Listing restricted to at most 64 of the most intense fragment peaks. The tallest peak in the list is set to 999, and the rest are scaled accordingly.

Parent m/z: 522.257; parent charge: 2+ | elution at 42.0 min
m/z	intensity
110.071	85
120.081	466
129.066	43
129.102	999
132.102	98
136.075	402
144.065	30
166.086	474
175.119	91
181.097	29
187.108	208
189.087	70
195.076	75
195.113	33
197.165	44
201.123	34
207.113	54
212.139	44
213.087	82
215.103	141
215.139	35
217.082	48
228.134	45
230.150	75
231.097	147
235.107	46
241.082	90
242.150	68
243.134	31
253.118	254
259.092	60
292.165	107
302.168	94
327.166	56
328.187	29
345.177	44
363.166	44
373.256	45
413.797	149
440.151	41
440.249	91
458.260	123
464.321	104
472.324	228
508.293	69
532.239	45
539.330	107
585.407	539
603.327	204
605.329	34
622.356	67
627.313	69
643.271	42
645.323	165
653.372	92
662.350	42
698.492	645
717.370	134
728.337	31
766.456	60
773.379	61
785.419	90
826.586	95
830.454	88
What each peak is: y1 +F (166.086); y2 +S (253.118); y5 +KIQ (622.356); y6 +Y (785.419); b2 +EE (259.092); y2-H2O (235.107); y3-H2O (363.166); y5-NH3 (605.329); b2-H2O (241.082); b4-H2O (532.239); b5-H2O (645.323); b6-H2O (773.379); a2 (231.097); imm. F (120.081); imm. Y (136.075)
Proposed peptide: EEYKIQSF - 0.98
Mods: none | Explained intensity: 30% | Bond coverage: 4 of 7 | Source protein: MIF4G domain-containing protein (MIF4GD, A9UHW6) | Protein positions: 7-14 | Stretches of unproven order: K4-Q6

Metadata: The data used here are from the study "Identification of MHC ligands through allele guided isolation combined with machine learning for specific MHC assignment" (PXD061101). This sample is of Homo sapiens origin. No protease was added before measurement. How were the spectra acquired? On Q Exactive, using HCD.